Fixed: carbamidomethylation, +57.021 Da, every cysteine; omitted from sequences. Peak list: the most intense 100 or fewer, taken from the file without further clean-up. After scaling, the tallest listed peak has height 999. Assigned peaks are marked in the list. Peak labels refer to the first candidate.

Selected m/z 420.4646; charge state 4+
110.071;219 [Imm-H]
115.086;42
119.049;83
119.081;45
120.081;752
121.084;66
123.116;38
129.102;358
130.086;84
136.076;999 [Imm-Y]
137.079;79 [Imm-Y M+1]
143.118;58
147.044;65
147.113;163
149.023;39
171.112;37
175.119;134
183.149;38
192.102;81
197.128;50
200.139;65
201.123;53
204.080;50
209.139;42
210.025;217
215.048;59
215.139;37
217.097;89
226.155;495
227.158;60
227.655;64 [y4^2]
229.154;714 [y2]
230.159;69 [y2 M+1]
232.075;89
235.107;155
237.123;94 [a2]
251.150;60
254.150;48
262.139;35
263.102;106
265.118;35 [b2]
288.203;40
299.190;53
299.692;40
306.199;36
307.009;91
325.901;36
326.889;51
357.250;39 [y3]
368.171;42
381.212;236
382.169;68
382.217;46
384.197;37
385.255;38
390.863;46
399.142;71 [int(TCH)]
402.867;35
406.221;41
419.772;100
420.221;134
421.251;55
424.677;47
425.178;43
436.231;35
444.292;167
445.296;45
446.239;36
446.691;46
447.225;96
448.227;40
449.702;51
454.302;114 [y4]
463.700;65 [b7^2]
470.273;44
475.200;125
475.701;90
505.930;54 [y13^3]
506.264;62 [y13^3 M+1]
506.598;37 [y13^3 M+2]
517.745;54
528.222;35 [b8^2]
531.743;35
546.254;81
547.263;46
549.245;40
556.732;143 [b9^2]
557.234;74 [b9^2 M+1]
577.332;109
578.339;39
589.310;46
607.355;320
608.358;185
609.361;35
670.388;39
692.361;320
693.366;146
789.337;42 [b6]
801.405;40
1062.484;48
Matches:
#1 YTCHVQHEGLPKPL	99%
PTMs: only the fixed ones; Chemical formula: C75H115N21O21S; Precursor error: -0.2 ppm; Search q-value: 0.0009; Observed mass: 1677.829 Da; Cleavage: one end was not made by the enzyme; Order not shown by the fragments: C3-Q6, P13-L14

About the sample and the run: The sample originates from Homo sapiens. Sample conditions: material: laser-microdissected glomeruli from FFPE kidney allograft biopsy. Proteolytic enzyme: trypsin. Measured on Orbitrap Fusion Lumos.